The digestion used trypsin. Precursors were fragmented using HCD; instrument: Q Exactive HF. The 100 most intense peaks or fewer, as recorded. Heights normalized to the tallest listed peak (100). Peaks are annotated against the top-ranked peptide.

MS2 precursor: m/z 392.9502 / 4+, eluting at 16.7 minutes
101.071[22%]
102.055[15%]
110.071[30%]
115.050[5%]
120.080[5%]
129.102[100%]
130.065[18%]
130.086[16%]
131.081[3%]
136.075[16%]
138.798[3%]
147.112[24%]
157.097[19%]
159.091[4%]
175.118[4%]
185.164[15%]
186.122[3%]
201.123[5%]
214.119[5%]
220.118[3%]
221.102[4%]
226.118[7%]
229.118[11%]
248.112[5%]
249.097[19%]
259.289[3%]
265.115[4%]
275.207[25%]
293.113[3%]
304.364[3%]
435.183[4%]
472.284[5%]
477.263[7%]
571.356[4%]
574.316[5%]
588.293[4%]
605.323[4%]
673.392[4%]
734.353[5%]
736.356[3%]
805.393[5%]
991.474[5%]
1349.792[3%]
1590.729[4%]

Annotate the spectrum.
147.112 y1 +K, 275.207 y2 +K, 477.263 y4 +SD, 605.323 y5 +Q, 734.353 y6 +E, 805.393 y7 +A, 991.474 y8 +W, 157.097 b2 +VG, 214.119 b3 +G, 130.086 y1-NH3, 588.293 y5-NH3, 129.102 a2, 186.122 a3, 115.050 GG internal, 101.071 imm Q, 102.055 imm E, 110.071 imm H, 159.091 imm W

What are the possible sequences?
VGGVQHWAEQSDKK
Conf.: 0.99

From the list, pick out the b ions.
b2 and b3.